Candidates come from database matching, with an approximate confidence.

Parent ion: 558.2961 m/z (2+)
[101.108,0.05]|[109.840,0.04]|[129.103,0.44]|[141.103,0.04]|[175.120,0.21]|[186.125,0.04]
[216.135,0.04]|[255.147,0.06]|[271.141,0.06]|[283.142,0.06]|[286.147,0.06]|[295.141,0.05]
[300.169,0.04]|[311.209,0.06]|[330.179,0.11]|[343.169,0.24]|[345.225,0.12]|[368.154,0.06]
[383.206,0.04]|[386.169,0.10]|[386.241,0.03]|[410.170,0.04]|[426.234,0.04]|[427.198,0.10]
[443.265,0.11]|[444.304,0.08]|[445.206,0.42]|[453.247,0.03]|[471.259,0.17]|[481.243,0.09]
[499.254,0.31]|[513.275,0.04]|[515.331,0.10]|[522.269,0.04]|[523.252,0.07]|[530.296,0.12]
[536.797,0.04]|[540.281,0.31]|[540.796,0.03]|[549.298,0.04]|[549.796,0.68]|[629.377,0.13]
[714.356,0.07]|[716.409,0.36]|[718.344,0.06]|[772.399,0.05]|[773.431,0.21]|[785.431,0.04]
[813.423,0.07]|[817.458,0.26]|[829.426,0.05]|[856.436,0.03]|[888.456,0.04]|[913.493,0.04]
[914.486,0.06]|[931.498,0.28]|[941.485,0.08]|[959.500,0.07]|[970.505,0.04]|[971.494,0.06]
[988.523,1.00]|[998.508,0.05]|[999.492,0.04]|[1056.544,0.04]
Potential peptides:
1. RADGISNVQR: 90%
Elemental formula: C44H78N18O16 | Calculated monoisotopic mass: 1114.5843 Da | Share of listed intensity explained: 28% | Bond coverage: 8 of 9 | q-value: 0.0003 | Protein: histidine kinase (DEACI_0176, A0A8S0Y4C4) | Organism: Acididesulfobacillus acetoxydans | Observed mass: 1114.578 Da | Order not fixed by the main ion series: S6-N7
Fragment annotation: 175.120 is y1+, 716.409 is y6+, 773.431 is y7+, 888.456 is y8+, 959.500 is y9+, 343.169 is b3+, 513.275 is b5+, 714.356 is b7+, 813.423 is b8+, 941.485 is b9+, 785.431 is a8+, 913.493 is a9+, 549.298 is precursor-H2O++, 549.796 is precursor-NH3++

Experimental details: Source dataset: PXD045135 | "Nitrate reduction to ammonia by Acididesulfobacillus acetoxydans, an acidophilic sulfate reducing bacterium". Organism: Acididesulfobacillus acetoxydans. Experimental condition: strain: DSM 29876; material: cells; medium: anoxic basal medium with glycerol and yeast extract; time: mid-exponential phase; treatment: sulfate as electron acceptor (20 mM sulfate). Peptides were produced with trypsin as the protease. For these measurements the instrument was Orbitrap Exploris 480 and fragmentation was done by HCD.